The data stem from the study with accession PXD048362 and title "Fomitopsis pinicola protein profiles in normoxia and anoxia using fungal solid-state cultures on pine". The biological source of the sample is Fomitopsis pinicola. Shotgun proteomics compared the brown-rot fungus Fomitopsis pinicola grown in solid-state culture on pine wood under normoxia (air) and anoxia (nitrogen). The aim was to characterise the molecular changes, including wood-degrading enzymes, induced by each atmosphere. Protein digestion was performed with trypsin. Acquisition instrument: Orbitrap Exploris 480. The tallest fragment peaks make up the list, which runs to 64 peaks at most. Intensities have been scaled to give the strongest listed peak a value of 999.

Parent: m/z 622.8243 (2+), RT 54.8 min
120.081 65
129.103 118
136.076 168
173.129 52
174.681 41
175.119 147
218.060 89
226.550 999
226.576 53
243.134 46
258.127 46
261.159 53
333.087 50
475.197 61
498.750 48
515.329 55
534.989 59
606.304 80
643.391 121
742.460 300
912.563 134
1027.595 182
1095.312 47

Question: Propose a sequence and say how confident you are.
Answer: GC[+57.0215]DGIVQLAGVR - near certain

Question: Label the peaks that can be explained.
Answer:
y1 175.12
b2 218.06
b3 333.09
y5 515.33
y6 643.39
y7 742.46
y9 912.56
y10 1027.60

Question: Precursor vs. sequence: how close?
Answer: The m/z calculates to 622.8244, so the error is -0.2 ppm.

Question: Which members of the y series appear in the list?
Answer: y1, y5, y6, y7, y9 and y10.

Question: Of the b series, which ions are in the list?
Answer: b2 and b3.

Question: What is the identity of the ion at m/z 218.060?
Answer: Peak at m/z 218.060, assigned b2: the first 2 residues (GC), charge 1+.